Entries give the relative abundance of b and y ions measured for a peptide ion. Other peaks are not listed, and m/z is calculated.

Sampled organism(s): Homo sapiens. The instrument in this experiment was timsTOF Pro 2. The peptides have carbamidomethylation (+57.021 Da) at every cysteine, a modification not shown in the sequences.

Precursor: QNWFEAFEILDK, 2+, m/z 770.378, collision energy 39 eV
262.140 316 y2
375.224 301 y3
429.188 301 b3
488.308 334 y4
576.257 140 b4
617.350 173 y5
705.299 76 b5
764.419 258 y6
776.336 285 b6
835.456 285 y7
923.405 128 b7
964.499 999 y8
1111.567 468 y9
1165.531 191 b9
1278.615 58 b10
1297.646 234 y10
1411.689 143 y11

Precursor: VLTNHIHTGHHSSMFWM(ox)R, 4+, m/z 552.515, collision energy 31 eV
508.234 999 y3
549.236 780 y8++
646.277 70 y10++
655.302 718 y4
678.393 523 b6
765.330 968 y12++
815.452 554 b7
821.872 687 y13++
850.410 851 b15++
960.407 500 y7
997.947 500 y16++
1110.580 609 b10

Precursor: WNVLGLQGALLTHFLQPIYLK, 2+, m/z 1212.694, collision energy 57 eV
301.130 752 b2
400.198 730 b3
423.260 932 y3
513.282 460 b4
536.344 999 y4
570.303 954 b5
633.397 887 y5
683.388 213 b6
761.456 741 y6
811.446 225 b7
868.468 741 b8
874.540 853 y7
939.505 842 b9
1021.608 505 y8
1158.667 471 y9
1165.673 595 b11
1259.715 471 y10
1372.799 595 y11
1556.920 101 y13

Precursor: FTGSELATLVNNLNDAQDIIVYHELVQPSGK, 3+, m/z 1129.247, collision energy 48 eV
249.123 439 b2
388.219 999 y4
522.219 638 b5
579.301 468 y10++
615.346 680 y6
635.304 347 b6
706.341 418 b7
728.430 588 y7
807.388 390 b8
857.473 595 y8
898.981 687 y16++
920.472 319 b9
994.532 177 y9
1019.541 340 b10
1070.058 404 y19++
1157.595 227 y10
1184.101 340 y21++
1233.635 730 y22++
1256.663 276 y11
1340.701 779 y24++
1369.747 312 y12
1376.219 383 y25++
1482.832 531 y13

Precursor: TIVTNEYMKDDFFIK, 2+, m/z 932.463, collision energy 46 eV
260.197 999 y2
314.207 425 b3
407.265 838 y3
415.255 586 b4
554.334 907 y4
658.341 941 b6
669.361 471 y5
784.388 953 y6
821.404 769 b7
912.483 758 y7
952.444 723 b8
1043.523 781 y8
1195.566 517 b10
1206.586 528 y9
1310.593 746 b11
1335.629 562 y10
1449.672 471 y11
1550.720 425 y12

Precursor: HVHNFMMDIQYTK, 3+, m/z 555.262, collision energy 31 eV
237.135 180 b2
244.622 502 b4++
248.160 572 y2
318.156 458 b5++
374.194 686 b3
383.676 475 b6++
411.224 691 y3
449.721 559 y7++
488.236 629 b4
506.710 506 b8++
539.282 660 y4
563.252 400 b9++
635.305 867 b5
645.797 387 y10++
652.366 845 y5
766.345 823 b6
767.393 999 y6
897.386 282 b7
898.434 757 y7
1012.413 220 b8
1029.474 414 y8
1125.497 370 b9

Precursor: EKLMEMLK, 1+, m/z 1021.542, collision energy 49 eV
371.229 563 b3
391.237 463 y3
502.269 763 b4
520.280 581 y4
631.312 472 b5
651.320 400 y5
762.352 999 b6
764.404 472 y6
875.437 263 b7

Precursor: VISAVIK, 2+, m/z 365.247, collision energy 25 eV
213.160 429 b2
260.197 415 y2
300.192 537 b3
359.265 377 y3
371.229 853 b4
430.302 744 y4
517.334 434 y5
630.419 999 y6

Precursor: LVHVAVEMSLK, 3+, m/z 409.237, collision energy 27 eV
347.229 404 y3
350.219 454 b3
389.212 424 y7++
449.287 762 b4
478.269 999 y4
520.324 328 b5
607.312 227 y5
619.393 298 b6
706.380 434 y6
748.435 348 b7
777.417 298 y7
876.486 237 y8

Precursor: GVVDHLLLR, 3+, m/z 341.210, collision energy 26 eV
288.203 559 y2
401.287 775 y3
424.255 999 b8++
433.266 679 y7++
514.371 496 y4
651.430 951 y5
766.457 791 y6
865.525 192 y7

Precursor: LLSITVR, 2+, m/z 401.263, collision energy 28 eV
274.187 101 y2
314.207 145 b3
375.235 198 y3
488.319 130 y4
575.351 999 y5
688.435 448 y6

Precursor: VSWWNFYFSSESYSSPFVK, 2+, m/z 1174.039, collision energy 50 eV
246.181 568 y2
373.187 999 b3
393.250 404 y3
490.302 698 y4
559.266 520 b4
577.334 739 y5
664.366 622 y6
673.309 431 b5
820.378 581 b6
827.430 684 y7
914.462 520 y8
983.441 540 b7
1043.504 581 y9
1130.509 493 b8
1130.536 417 y10
1217.542 335 b9
1217.568 370 y11
1364.637 267 y12
1433.616 219 b11
1527.700 657 y13